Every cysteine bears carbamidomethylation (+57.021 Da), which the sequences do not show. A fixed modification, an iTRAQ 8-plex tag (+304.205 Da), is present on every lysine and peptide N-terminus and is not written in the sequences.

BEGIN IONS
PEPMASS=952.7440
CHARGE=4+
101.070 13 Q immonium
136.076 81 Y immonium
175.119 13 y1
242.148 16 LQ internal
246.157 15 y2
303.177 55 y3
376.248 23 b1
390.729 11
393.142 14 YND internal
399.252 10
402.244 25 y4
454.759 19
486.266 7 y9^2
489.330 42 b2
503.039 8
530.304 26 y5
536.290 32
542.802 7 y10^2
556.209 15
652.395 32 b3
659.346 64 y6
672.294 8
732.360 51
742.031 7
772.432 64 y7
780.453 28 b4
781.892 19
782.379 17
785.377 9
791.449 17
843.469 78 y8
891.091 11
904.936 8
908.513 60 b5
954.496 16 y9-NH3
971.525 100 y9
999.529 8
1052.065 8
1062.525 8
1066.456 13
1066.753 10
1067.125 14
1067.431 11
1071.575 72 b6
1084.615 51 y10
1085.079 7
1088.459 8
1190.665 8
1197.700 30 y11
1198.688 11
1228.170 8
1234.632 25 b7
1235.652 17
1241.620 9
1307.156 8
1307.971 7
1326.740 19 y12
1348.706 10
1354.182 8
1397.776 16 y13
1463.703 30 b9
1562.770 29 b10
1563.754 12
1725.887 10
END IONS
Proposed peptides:
- ALYQQYYNDVYTLQTQNAELIQALEQVGAR (near certain)
Precursor mass error: +1.2 ppm; Share of listed intensity explained: 71%; Bond coverage: 22 of 29; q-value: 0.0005; Neutral mass: 3806.947 Da

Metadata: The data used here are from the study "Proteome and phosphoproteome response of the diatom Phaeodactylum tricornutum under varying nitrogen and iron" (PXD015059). Organism: Phaeodactylum tricornutum. Sample conditions: material: cells. Digest: trypsin. Acquisition instrument: LTQ Orbitrap Velos.